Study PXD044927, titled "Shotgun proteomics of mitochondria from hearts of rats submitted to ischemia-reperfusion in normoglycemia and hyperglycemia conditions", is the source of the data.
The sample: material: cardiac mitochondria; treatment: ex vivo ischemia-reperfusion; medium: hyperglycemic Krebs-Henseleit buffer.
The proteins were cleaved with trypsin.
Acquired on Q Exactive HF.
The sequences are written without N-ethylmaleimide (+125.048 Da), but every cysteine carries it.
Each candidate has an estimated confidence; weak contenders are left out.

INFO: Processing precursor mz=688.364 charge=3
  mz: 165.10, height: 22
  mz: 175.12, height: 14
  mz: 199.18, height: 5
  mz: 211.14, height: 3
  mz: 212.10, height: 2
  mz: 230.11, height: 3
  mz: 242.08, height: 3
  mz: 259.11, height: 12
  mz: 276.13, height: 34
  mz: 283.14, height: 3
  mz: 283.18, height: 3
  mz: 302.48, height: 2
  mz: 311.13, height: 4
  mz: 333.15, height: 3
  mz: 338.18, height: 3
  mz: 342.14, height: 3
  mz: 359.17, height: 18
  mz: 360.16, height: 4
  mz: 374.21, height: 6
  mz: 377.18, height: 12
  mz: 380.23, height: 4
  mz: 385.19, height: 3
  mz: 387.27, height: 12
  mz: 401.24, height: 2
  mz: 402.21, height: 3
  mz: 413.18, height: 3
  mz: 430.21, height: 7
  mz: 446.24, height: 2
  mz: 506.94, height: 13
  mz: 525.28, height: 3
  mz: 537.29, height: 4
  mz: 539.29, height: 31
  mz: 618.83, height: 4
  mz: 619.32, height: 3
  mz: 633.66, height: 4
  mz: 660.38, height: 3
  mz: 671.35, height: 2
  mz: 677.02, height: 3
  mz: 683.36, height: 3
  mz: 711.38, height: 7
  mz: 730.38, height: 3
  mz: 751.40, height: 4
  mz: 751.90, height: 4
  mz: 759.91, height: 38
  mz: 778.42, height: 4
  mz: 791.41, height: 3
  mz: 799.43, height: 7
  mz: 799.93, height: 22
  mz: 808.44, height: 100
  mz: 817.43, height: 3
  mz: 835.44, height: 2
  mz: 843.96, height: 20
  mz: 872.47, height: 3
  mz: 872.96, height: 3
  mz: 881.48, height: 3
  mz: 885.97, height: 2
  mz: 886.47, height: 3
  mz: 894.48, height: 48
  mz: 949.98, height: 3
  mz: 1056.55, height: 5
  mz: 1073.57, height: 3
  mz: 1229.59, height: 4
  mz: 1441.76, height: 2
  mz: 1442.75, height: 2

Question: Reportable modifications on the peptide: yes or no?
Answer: No modifications to list.

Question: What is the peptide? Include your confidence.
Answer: FQTAPPGKYPNGFRDVLR - 99%

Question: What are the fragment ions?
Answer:
- 175.12: y(1)
- 212.10: internal PN
- 230.11: internal QT
- 259.11: b(2)-17
- 276.13: b(2)
- 283.18: internal PGK
- 359.17: b(3)-18
- 377.18: b(3)
- 380.23: internal PPGK
- 387.27: y(3)
- 430.21: b(4)-18
- 446.24: internal PGKY
- 537.29: y(9)^2
- 618.83: y(10)^2
- 711.38: y(12)^2
- 751.40: y(13)-17^2
- 751.90: y(13)-17^2 13C
- 759.91: y(13)^2
- 799.43: y(14)-18^2
- 799.93: y(14)-17^2
- 808.44: y(14)^2
- 835.44: y(15)-17^2
- 843.96: y(15)^2
- 885.97: y(16)-17^2
- 886.47: y(16)-17^2 13C
- 894.48: y(16)^2
- 1056.55: y(9)-17

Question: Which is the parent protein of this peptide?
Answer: Mitochondrial carnitine/acylcarnitine carrier protein (Slc25a20, P97521), residues 237 to 254.

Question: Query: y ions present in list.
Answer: y1, y3, y9, y10, y12, y13, y14, y15 and y16.

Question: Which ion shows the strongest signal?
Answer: m/z: 808.44 | Ion: y(14)^2 | Description: the last 14 residues (PPGKYPNGFRDVLR), charge 2+